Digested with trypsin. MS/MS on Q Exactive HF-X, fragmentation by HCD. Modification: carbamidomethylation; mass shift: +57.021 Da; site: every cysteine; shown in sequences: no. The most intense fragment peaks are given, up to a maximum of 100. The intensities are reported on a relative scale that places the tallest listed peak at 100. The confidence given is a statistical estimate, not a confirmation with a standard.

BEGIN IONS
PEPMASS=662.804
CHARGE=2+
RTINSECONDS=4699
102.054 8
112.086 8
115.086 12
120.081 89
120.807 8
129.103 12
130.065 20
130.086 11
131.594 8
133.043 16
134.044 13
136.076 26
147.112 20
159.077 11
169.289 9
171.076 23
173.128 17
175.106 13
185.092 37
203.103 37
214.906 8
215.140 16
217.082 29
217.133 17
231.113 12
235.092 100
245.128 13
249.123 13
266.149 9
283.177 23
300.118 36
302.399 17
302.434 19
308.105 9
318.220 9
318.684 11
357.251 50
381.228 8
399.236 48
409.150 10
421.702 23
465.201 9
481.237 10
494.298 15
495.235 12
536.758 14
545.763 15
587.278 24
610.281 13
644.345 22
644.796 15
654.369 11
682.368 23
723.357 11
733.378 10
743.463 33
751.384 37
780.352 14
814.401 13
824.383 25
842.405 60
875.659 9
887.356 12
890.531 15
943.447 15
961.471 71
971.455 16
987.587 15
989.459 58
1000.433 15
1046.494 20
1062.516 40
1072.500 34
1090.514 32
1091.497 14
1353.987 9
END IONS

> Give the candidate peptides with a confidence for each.
ELRPWCFTTD, 99%

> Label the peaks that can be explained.
y1 at 134.044, y2 at 235.092, b3 at 399.236, b5 at 682.368, b6 at 842.405, b6++ at 421.702, b7 at 989.459, b7++ at 495.235, b8 at 1090.514, b8++ at 545.763, y2-H2O at 217.082, y4-H2O at 465.201, b3-H2O at 381.228, b6-H2O at 824.383, b7-H2O at 971.455, b8-H2O at 1072.500, b8-H2O++ at 536.758, b9-H2O++ at 587.278, a1 at 102.054, a2 at 215.140, a5 at 654.369, a6 at 814.401, a7 at 961.471, a8 at 1062.516, internal TT-CO at 175.106, internal TT-H2O at 185.092, internal TT at 203.103, internal FT-H2O at 231.113, internal FT at 249.123, internal CF at 308.105, Imm-R-NH3 at 112.086, Imm-F at 120.081, Imm-C(cam) at 133.043

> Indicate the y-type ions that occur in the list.
y1 and y2.

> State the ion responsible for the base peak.
The identity of the m/z 235.092 peak is y2: the last 2 residues (TD), charge 1+.